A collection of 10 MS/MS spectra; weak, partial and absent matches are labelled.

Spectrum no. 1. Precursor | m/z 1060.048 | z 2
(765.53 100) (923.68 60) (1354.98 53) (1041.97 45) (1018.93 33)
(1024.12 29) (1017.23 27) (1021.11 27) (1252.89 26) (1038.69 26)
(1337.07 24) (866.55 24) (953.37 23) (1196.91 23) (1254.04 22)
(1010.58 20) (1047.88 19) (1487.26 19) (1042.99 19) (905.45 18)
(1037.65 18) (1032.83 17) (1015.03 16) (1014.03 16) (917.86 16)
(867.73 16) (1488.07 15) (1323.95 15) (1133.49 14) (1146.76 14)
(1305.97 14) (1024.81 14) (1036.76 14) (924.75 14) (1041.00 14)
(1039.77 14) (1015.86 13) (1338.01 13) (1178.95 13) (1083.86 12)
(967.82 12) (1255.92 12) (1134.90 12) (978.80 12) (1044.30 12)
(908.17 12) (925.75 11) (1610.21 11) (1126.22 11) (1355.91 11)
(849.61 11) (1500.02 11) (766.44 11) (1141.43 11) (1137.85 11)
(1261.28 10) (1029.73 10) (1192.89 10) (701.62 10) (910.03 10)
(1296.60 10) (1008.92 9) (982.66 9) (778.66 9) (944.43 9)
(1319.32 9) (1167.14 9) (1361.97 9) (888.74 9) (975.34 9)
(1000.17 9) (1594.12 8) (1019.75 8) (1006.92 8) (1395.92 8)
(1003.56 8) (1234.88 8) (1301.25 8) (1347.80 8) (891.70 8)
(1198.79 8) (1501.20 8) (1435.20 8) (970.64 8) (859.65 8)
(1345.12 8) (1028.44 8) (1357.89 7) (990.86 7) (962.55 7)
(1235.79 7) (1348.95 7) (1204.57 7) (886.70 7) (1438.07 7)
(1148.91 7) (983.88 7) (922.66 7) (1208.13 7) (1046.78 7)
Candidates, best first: {"AAVGVLGDLADTLGTPAAGM[Oxidation]FR": "90%"}
Modified residues: oxidation on M20; Monoisotopic mass: 2118.0779 Da; Explained intensity: 29%
Assignments: y7 (765.53); y9 (923.68); b15 (1354.98); y12 (1252.89); y8 (866.55); b13 (1196.91); y13 (1323.95); y10 (1036.76); y9 iso1 (924.75); b13-18 (1178.95); b12 (1083.86); b15 iso1 (1355.91); b10-18 or y8-17 (849.61); y7 iso1 (766.44); y11 (1137.85); b11 (982.66); b9-18 (778.66); b18 (1594.12); y12-18 (1234.88)

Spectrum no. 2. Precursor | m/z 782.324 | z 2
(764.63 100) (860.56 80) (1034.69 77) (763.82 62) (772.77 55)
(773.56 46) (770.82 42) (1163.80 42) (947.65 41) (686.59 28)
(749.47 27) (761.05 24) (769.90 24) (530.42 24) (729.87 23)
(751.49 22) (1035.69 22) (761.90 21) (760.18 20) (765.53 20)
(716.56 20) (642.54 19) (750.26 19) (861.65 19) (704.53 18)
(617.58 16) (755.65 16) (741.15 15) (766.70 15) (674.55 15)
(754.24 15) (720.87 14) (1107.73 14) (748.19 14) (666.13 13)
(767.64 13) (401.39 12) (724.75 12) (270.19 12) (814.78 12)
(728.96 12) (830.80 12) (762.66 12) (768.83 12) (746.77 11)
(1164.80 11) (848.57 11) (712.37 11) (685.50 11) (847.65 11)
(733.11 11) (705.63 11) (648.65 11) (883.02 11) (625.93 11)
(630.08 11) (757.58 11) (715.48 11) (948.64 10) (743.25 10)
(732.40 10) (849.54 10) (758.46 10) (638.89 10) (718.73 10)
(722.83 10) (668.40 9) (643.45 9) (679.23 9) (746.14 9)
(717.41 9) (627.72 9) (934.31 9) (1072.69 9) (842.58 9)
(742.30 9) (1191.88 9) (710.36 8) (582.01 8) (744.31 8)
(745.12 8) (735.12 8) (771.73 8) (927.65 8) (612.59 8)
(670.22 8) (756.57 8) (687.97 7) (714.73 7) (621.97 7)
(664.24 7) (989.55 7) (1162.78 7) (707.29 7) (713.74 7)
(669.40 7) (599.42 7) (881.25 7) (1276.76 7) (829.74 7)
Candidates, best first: {"DTALESSPDSSSHGSS": "99%"}
Modified residues: none; Monoisotopic mass: 1562.6332 Da; Explained intensity: 29%
Assignments: y9 (860.56); y11 (1034.69); y12 (1163.80); y10 (947.65); b7-18 or b14^2 (686.59); b5 (530.42); y11 iso1 (1035.69); y9 iso1 (861.65); b7 (704.53); b6 (617.58); y14^2 (674.55); b4 (401.39); b3-18 (270.19); y12 iso1 (1164.80); b7 iso1 (705.63); y7 (648.65); y10 iso1 (948.64); b11-18 (1072.69); y9-18 (842.58); b6-18 (599.42); y13 (1276.76)

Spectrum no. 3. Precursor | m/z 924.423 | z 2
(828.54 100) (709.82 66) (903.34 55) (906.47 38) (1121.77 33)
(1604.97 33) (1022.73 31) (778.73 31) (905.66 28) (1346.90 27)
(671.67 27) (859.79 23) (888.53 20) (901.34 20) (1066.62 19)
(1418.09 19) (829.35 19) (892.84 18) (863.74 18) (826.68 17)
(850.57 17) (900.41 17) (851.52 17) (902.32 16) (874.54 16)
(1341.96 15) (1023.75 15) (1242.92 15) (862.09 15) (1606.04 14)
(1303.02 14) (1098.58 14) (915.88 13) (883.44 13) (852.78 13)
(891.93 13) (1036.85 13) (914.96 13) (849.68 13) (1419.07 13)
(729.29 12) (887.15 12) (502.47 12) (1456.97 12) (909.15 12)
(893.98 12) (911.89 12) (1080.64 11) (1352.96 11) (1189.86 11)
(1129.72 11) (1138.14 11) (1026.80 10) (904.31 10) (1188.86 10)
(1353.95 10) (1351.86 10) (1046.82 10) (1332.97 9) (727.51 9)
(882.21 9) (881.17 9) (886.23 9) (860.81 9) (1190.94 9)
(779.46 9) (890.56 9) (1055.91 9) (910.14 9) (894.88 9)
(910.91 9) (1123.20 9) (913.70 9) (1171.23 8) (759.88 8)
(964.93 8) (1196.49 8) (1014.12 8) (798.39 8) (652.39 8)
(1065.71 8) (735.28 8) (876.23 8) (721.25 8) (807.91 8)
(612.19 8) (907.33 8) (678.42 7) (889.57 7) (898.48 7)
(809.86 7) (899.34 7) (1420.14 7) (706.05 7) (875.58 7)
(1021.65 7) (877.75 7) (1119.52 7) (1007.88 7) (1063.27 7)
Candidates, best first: {"YEVDGYVYNKDEEPK": "99%"}
Modified residues: none; Monoisotopic mass: 1846.8261 Da; Explained intensity: 23%
Assignments: y9 (1121.77); b13 (1604.97); y8 (1022.73); y13^2 (778.73); b11 (1346.90); y11^2 (671.67); y7 (859.79); b7 (826.68); y11 (1341.96); y8 iso1 (1023.75); b13 iso1 (1606.04); p-18^2 (915.88); y12^2 (729.29); y4 (502.47); y12 (1456.97); b6 (727.51); y7 iso1 (860.81)

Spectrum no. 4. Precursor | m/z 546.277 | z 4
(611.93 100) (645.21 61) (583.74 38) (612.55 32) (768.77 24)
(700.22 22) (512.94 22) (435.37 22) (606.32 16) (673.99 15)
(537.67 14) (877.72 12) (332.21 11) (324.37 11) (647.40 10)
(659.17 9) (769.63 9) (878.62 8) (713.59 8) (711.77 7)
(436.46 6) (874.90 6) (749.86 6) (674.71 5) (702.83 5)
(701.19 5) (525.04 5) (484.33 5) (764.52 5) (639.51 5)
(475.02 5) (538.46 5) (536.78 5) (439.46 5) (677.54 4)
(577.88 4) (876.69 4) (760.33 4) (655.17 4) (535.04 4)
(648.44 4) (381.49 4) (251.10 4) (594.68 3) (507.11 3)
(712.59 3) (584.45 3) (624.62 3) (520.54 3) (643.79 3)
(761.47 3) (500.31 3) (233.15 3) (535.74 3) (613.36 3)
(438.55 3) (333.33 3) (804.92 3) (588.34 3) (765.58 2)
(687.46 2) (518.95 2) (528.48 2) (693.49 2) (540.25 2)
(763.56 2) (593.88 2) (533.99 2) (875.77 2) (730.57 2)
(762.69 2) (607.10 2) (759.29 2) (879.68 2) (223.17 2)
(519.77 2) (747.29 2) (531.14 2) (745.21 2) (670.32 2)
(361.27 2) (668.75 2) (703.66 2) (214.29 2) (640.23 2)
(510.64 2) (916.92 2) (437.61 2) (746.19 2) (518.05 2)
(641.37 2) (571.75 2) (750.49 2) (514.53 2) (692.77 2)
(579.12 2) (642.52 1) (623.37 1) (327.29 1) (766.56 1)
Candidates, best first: {"YSVPQGFGVHHVLNPDPYR": "99%"}
Modified residues: none; Monoisotopic mass: 2181.0756 Da; Explained intensity: 39%
Assignments: y16^3 (611.93); b16^3 (583.74); b14^2 (768.77); b14^3 (512.94); y3 (435.37); y11^2 or y18^3 (673.99); b3-18 (332.21); y5^2 (324.37); y5 (647.40); y3 iso1 (436.46); y5 iso1 (648.44); b2 (251.10)

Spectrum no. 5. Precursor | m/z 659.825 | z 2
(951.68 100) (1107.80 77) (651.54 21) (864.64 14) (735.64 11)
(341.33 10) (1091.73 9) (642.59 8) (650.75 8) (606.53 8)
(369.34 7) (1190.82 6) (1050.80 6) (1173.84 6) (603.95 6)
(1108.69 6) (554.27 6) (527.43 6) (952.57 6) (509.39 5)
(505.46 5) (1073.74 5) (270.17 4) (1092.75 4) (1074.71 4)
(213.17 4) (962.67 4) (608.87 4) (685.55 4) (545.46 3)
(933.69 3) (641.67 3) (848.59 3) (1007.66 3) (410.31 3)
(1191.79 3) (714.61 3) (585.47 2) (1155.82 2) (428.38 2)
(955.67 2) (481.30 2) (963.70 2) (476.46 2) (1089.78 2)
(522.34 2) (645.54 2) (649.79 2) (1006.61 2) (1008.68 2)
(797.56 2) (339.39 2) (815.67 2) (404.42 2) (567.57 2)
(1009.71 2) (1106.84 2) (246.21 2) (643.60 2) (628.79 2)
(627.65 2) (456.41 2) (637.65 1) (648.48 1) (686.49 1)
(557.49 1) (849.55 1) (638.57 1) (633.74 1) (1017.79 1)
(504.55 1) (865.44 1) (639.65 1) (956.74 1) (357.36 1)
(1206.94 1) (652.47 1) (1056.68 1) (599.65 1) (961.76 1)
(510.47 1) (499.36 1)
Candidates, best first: {"KVENYYFEAR": "90%"}
Modified residues: none; Monoisotopic mass: 1317.6354 Da; Explained intensity: 12%
Assignments: y8 (1091.73); a5 (606.53); y9 (1190.82); y9-17 (1173.84); y4-17 (505.46); y8 iso1 (1092.75); y7 (962.67); y5 (685.55); y6 (848.59); y9 iso1 (1191.79); y7 iso1 (963.70); y5 iso1 (686.49); y6 iso1 (849.55)

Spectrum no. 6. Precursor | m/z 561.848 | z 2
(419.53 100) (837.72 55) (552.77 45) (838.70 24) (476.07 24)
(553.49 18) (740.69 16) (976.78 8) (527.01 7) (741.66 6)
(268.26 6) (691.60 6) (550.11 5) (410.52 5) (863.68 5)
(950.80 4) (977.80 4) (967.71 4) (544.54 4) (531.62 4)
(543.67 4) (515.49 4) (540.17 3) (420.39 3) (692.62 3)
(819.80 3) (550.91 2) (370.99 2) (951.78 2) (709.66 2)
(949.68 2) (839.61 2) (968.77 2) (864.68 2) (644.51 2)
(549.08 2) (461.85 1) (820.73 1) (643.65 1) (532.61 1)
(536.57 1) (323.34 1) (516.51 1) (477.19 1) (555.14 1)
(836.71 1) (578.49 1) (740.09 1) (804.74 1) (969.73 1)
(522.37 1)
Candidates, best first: {"ATLPPKPSALK": "99%"}
Modified residues: none; Monoisotopic mass: 1121.6808 Da; Explained intensity: 77%
Assignments: y8^2 (419.53); y8 (837.72); p-18^2 (552.77); y8 iso1 (838.70); y9^2 (476.07); y7 (740.69); b10 (976.78); y7 iso1 (741.66); b3-18 (268.26); y8-18^2 (410.52); b9 (863.68); y9 (950.80); b10 iso1 (977.80); y5 (515.49); y8-18 (819.80); y9 iso1 (951.78); b9 iso1 (864.68); y5 iso1 (516.51)

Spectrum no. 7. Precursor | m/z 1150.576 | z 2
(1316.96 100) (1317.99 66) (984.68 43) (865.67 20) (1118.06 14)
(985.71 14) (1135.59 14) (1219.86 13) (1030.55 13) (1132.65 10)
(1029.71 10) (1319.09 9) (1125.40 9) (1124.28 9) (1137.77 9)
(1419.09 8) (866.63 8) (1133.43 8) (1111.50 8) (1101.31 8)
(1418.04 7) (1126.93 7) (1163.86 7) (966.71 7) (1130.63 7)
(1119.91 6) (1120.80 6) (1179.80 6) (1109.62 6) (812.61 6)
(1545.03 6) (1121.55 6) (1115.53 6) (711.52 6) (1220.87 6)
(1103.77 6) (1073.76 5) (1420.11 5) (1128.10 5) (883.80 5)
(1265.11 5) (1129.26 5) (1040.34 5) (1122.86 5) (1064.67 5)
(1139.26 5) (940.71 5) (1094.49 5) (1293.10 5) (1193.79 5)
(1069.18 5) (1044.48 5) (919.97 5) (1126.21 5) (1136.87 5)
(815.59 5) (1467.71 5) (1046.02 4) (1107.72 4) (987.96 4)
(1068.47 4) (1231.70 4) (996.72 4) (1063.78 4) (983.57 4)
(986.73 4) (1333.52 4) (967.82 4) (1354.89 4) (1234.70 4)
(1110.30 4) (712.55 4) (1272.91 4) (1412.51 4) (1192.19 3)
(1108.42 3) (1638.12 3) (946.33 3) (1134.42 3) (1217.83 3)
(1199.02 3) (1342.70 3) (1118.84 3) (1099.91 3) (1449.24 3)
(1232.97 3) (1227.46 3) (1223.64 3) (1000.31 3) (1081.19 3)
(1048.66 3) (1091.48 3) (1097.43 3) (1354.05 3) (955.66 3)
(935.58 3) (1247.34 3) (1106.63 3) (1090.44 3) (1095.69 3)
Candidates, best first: {"[Acetyl]-ATPAAADATATPPPPLPDEAQQK": "90%"}
Modified residues: acetylation on the N-terminus; Monoisotopic mass: 2299.1332 Da; Explained intensity: 42%
Assignments: y12 (1316.96); y12 iso1 (1317.99); b11 (984.68); b10-18 (865.67); b11 iso1 (985.71); y11 (1219.86); b10-18 iso1 (866.63); b11-18 (966.71); b9 (812.61); b8 (711.52); y11 iso1 (1220.87); y10 (1122.86); y7 (815.59); b12-18 (1063.78); b11-18 iso1 (967.82); b15-18 (1354.89); b8 iso1 (712.55)

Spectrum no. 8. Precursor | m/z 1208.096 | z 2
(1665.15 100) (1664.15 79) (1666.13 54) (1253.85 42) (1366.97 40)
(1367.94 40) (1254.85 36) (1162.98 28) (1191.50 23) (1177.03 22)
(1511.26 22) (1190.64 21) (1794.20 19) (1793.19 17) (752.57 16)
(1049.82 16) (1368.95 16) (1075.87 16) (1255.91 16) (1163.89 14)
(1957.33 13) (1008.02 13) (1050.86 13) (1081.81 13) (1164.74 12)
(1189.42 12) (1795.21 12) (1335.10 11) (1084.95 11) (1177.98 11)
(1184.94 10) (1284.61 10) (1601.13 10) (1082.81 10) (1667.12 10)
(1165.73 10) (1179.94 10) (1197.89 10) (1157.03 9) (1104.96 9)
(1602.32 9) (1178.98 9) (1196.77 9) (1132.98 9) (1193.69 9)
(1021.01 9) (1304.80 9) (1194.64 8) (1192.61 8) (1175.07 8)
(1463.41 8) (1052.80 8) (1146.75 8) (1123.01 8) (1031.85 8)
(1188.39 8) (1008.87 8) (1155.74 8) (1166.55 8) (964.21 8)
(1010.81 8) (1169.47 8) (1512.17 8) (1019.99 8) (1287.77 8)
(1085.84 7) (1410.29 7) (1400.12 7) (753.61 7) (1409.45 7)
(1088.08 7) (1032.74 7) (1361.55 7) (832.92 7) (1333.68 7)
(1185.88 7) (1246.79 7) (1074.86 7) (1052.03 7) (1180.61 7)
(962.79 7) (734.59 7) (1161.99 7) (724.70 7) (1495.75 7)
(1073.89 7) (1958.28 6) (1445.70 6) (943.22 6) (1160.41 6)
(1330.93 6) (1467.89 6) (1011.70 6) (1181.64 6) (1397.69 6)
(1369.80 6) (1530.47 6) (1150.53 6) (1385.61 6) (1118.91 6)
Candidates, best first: {"LGAAFYEPTVLGDATEEM[Oxidation]LIMK": "55%", "LGAAFYEPTVLGDATEEMLIM[Oxidation]K": "35%"}
The peaks do not settle the modification site.
Assignments under the best match: y15 iso1 (1665.15); y15 (1664.15); y11 (1253.85); y12 (1366.97); y12 iso1 (1367.94); y11 iso1 (1254.85); b11 (1162.98); y16 iso1 (1794.20); y16 (1793.19); b7 (752.57); b10 (1049.82); b11 iso1 (1163.89); b10 iso1 (1050.86); y9 (1081.81); y9 iso1 (1082.81); y10 (1196.77); b10-18 (1031.85); y8 (1010.81); b7 iso1 (753.61); b7-18 (734.59); y8 iso1 (1011.70)

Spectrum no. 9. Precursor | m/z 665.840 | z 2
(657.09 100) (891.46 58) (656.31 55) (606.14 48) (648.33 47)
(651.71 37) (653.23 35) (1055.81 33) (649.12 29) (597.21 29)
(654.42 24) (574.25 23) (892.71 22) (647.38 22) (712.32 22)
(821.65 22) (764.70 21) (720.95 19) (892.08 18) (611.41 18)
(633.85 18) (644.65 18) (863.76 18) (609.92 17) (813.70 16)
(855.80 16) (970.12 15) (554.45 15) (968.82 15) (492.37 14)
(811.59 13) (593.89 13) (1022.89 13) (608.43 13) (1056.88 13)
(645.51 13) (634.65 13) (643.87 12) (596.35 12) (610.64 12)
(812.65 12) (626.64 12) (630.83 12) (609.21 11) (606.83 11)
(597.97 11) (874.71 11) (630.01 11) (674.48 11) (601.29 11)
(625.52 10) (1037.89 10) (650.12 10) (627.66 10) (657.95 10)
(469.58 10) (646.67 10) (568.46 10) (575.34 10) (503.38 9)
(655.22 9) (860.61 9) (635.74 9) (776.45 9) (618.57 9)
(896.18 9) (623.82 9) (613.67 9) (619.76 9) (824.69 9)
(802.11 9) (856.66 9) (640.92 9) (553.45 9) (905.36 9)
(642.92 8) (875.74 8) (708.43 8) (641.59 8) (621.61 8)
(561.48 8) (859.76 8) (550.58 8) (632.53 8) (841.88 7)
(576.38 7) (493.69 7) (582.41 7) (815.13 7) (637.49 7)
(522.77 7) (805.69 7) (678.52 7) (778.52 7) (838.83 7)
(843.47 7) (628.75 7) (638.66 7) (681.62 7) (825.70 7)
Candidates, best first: {"M[Oxidation]QSFFLAETLK": "90%"}
Modified residues: oxidation on M1; Monoisotopic mass: 1329.6639 Da; Explained intensity: 14%
Assignments: p-18^2 (657.09); y9 (1055.81); y7 (821.65); y8 (968.82); b4-18 (492.37); y9 iso1 (1056.88); y6 (674.48); y5 (561.48)

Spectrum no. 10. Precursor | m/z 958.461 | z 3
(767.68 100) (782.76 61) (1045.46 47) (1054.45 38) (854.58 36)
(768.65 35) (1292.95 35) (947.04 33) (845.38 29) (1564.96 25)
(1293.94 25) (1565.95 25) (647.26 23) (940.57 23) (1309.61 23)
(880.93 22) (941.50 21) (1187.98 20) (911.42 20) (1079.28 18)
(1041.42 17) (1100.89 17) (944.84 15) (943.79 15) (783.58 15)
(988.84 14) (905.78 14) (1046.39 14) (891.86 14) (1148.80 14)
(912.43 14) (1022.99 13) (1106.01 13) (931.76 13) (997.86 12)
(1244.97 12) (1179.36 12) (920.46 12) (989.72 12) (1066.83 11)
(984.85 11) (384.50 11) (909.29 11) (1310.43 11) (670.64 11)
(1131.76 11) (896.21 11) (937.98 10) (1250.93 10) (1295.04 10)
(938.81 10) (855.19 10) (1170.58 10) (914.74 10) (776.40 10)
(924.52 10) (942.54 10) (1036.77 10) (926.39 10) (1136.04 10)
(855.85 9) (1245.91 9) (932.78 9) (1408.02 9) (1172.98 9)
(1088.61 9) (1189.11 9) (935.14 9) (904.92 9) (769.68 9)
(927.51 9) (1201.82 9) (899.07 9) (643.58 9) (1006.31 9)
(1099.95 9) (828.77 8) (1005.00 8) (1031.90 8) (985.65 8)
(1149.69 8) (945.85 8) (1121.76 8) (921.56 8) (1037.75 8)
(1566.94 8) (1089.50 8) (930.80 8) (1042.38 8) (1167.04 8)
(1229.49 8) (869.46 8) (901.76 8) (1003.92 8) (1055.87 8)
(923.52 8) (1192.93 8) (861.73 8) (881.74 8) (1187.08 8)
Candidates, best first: {"QQEDYELFLHYDPEGELPPGIIDR": "99%"}
Modified residues: none; Monoisotopic mass: 2872.3556 Da; Explained intensity: 36%
Assignments: y7 (767.68); b12-18^2 (782.76); b17-18^2 (1045.46); b17^2 (1054.45); y15^2 (854.58); y7 iso1 (768.65); y12 or b22^2 (1292.95); y12^2 (647.26); y22^2 (1309.61); y16^2 (911.42); y18^2 (1041.42); b9-18 (1148.80); y19^2 (1106.01); b16^2 (997.86); y21^2 (1244.97); y10 (1066.83); y17^2 (984.85); y6 (670.64); y13 (1408.02); b9-18 iso1 (1149.69)

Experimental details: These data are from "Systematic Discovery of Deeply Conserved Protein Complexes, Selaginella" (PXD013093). Source species: Selaginella moellendorffii. Protein cleavage by trypsin. Spectra from Orbitrap Fusion Lumos. Expect fragment mass errors of up to 0.5 m/z.